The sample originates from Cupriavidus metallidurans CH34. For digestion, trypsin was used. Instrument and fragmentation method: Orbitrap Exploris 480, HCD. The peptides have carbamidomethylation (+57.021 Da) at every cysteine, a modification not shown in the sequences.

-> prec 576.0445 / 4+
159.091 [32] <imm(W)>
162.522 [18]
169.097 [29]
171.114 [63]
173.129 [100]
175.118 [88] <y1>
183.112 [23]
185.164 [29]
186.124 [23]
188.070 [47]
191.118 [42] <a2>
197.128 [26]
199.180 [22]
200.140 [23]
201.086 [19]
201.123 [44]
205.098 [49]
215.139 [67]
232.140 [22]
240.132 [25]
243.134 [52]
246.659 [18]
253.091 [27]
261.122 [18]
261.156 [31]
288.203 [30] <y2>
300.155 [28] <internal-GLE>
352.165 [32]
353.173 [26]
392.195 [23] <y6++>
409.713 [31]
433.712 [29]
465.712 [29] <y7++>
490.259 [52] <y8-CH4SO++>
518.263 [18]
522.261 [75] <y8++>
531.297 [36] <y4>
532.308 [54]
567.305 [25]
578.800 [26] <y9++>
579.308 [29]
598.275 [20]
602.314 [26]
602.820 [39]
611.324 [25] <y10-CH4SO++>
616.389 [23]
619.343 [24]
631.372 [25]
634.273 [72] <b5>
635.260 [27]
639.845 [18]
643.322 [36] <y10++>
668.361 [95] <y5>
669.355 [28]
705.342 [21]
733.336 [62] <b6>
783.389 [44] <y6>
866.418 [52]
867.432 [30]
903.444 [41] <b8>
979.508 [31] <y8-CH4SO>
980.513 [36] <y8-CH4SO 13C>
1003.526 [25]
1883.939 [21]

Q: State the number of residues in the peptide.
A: A total of 19 residues.

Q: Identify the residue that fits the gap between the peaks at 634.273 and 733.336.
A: Delta = 99.063; match: valine (V) (residue mass 99.068).

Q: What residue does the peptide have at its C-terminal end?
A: Arginine (R).

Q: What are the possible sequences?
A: AFYHDVLGLELLM(ox)DHGWIR (high)

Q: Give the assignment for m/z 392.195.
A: m/z 392.195, ion y6++, the last 6 residues (DHGWIR), charge 2+.

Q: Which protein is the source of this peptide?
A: Glyoxalase/bleomycin resistance protein/dioxygenase (Rmet_4285, Q1LFC5), residues 41 to 59.

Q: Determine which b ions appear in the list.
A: b5, b6 and b8.